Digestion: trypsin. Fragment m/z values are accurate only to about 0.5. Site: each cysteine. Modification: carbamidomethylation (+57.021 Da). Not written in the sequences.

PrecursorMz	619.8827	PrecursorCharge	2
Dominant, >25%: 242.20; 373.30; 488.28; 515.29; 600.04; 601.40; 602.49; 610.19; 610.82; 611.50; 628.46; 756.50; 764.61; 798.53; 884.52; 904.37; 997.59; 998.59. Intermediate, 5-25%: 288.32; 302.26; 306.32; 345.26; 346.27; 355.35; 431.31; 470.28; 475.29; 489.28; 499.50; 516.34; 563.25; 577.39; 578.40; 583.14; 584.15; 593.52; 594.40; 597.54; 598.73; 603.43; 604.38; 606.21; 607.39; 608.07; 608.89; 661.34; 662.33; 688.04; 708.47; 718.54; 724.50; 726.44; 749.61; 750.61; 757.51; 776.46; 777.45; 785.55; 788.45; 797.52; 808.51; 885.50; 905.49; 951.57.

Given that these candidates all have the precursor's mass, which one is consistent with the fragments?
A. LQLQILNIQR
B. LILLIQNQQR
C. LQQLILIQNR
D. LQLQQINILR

The answer is D, LQLQQINILR. Totals of matched b and y ions: 7 for A, 3 for B, 5 for C and 13 for D.

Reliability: firm
Labelled peaks: y2+ +LR at 288.32, y4+ +NI at 515.29, y5+ +I at 628.46, y6+ +Q at 756.50, y7+ +Q at 884.52, y8+ +L at 997.59, y8++ at 499.50, b2+ +LQ at 242.20, b3+ +L at 355.35, b6+ +QQI at 724.50, b8+ +NI at 951.57, p-H2O++ at 610.82, y4+ isotope at 516.34, y6+ isotope at 757.51, y7+ isotope at 885.50, y8+ isotope at 998.59